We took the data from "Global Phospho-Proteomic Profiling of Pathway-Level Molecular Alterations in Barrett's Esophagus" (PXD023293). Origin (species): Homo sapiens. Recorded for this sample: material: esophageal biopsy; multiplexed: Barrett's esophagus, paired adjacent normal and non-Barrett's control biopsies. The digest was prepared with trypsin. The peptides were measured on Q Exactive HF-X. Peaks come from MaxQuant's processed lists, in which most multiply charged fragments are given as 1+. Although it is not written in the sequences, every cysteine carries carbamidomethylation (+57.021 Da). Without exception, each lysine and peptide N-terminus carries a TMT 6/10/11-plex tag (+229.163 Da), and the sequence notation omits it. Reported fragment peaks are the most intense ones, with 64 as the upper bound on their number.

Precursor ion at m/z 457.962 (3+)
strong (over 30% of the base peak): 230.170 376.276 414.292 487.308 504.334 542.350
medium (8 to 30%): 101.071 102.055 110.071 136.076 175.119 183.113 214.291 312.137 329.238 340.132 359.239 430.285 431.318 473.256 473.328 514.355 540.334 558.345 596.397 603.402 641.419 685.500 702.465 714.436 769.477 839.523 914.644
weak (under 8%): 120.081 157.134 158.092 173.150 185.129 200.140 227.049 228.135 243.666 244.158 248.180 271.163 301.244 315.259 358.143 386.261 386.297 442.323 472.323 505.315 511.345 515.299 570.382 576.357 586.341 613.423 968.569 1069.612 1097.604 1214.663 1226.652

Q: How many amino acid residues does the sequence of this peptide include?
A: A total of 8 residues.

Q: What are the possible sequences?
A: LAQVQVQK (very high)

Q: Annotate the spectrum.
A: immonium Q at 101.07, internal QV-CO at 200.14, internal QV at 228.14, whole tag at 230.17, y2-NH3²⁺ at 244.16, a1 at 315.26, y1 at 376.28, a2 at 386.30, b2 at 414.29, y2-NH3 at 487.31, y2 at 504.33, a3 at 514.36, b3 at 542.35, y3 at 603.40, a4 at 613.42, b4 at 641.42, y4-NH3 at 714.44, b5 at 769.48

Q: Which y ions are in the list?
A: y1, y2 and y3.

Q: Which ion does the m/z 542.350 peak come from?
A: The signal at m/z 542.350 corresponds to b3, namely the first 3 residues (LAQ), charge 1+.

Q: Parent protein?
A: Exosome complex component 10 (EXOSC10, Q01780), residues 726 to 733.